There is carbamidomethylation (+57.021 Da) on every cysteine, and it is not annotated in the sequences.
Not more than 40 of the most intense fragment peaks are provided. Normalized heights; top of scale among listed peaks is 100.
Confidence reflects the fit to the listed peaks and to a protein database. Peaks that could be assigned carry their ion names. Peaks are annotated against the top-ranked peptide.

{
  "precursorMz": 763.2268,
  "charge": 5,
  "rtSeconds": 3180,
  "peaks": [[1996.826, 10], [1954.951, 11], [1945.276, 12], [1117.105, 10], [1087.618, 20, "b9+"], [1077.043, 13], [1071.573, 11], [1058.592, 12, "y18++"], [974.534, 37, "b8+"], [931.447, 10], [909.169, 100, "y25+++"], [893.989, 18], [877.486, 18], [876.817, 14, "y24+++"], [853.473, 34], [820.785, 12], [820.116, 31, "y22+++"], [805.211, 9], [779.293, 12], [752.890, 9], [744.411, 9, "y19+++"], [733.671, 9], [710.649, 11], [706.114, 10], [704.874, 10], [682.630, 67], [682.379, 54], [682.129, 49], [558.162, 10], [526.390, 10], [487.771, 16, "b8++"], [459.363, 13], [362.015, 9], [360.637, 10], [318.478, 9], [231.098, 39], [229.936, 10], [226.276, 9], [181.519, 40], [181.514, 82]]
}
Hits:
1. IKPFIPDYIPAVGGIDEFIKVPRPDTKPDYLGLK (confidence 0.60)
Observed mass: 3811.098 Da

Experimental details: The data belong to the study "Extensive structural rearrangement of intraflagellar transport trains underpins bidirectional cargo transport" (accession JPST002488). The biological source of the sample is Chlamydomonas reinhardtii. Experimental condition: strain: CC-4422 (dhc1b-3, mt+); genotype: dhc1b-3 temperature-sensitive dynein-2 heavy chain mutant; material: cilia; treatment: 34 °C for 10 hours, in situ DSSO cross-linking; medium: Tris-acetate-phosphate (TAP); extract: DSSO cross-linked peptides, size exclusion chromatography fraction; fraction: SEC B2. Proteins were proteolysed with trypsin. The measurements were made on Orbitrap Eclipse.